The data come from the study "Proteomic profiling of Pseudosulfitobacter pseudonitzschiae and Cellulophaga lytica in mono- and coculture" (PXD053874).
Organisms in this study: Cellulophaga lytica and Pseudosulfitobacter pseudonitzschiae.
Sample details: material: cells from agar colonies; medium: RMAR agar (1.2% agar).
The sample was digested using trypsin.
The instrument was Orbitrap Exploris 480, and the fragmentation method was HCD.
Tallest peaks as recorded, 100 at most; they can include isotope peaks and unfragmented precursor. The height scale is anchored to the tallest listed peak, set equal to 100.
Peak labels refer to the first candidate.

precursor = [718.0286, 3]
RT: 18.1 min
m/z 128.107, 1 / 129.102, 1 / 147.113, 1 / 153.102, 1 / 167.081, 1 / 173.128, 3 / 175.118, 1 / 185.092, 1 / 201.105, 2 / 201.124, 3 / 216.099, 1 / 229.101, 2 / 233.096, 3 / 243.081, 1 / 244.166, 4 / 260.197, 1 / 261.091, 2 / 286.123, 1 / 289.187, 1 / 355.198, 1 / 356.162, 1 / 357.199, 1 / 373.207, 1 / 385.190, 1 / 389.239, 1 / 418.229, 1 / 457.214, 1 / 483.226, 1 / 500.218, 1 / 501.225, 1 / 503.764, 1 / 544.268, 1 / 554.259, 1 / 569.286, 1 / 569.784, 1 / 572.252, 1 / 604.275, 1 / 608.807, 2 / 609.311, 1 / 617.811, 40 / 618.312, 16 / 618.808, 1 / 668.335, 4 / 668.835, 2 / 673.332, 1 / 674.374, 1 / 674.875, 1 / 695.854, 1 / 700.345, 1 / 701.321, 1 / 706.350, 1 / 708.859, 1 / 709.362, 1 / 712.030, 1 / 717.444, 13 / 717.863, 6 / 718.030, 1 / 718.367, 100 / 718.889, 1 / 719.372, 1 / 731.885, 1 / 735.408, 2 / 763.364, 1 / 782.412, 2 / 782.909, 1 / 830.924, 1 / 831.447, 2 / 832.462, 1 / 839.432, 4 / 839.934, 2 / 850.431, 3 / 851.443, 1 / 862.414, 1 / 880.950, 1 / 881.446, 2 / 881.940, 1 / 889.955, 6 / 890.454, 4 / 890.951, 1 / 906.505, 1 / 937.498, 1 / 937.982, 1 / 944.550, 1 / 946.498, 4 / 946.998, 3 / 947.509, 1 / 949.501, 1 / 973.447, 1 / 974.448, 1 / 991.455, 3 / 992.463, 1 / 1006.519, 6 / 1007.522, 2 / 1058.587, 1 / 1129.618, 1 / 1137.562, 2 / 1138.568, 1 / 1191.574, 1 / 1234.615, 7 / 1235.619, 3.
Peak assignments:
147.11  y1 +K
260.20  y2 +L
389.24  y3 +E
906.51  y7
674.37  y11^2
731.89  y12^2 +D
782.41  y13^2 +T
839.43  y14^2 +N
889.96  y15^2 +T
946.50  y16^2 +L
261.09  b2 +EM
129.10  y1-H2O
830.92  y14-NH3^2
880.95  y15-H2O^2
881.45  y15-NH3^2
937.50  y16-H2O^2
937.98  y16-NH3^2
243.08  b2-H2O
356.16  b3-H2O
457.21  b4-H2O
233.10  a2
712.03  precursor-H2O^3
718.03  precursor^3
674.88  y11^2 M+1
782.91  y13^2 M+1
839.93  y14^2 M+1
890.45  y15^2 M+1
890.95  y15^2 M+2
947.00  y16^2 M+1
Best candidate: EMLTNTDQANKFNQKELK
Confidence: secure, 99%
Elemental formula: C91H150N26O32S
Theoretical neutral mass: 2151.0630 Da
Precursor error: +0.4 ppm
Organism: Cellulophaga lytica
Precursor neutral mass: 2151.064 Da
Order not shown by the fragments: E1-M2, Q8-K11, F12-K15